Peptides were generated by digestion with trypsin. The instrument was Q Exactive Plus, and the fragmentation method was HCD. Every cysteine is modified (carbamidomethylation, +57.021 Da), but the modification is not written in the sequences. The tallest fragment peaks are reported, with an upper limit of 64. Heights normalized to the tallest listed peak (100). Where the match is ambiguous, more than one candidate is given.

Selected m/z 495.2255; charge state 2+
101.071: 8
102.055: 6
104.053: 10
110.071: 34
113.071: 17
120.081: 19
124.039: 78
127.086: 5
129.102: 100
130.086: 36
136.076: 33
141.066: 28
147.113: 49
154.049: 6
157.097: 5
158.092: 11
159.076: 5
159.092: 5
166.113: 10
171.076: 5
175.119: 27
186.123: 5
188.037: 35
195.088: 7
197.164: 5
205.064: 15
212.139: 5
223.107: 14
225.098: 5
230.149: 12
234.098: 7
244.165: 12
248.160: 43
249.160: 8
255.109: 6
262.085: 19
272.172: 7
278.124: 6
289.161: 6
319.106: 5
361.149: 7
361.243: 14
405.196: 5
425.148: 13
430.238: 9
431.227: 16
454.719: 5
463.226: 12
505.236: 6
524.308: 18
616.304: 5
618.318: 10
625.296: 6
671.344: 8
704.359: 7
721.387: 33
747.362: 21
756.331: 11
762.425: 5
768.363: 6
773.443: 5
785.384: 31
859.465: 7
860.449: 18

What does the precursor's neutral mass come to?
988.436 Da, the result of (m/z minus 1.00728) times 2.

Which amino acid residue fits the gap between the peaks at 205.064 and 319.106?
That is a gap of 114.042, so it matches asparagine (N) (residue mass 114.043).

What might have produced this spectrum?
* GM[+15.9949]NM[+15.9949]YLTK: near certain

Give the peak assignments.
147.113: y1+, 248.160: y2+, 361.243: y3+, 524.308: y4+, 671.344: y5+, 785.384: y6+, 205.064: b2+, 319.106: b3+, 129.102: y1-H2O+, 130.086: y1-NH3+, 230.149: y2-H2O+, 721.387: y6-CH4SO+, 768.363: y6-NH3+, 141.066: b2-CH4SO+, 255.109: b3-CH4SO+, 463.226: precursor-CH4SO++, 425.148: NM[+15.9949]Y internal, 104.053: imm M, 136.076: imm Y
Likely also present: KLELSENR (2+), giving 175.119: y1+, 289.161: y2+, 505.236: y4+, 618.318: y5+, 747.362: y6+, 860.449: y7+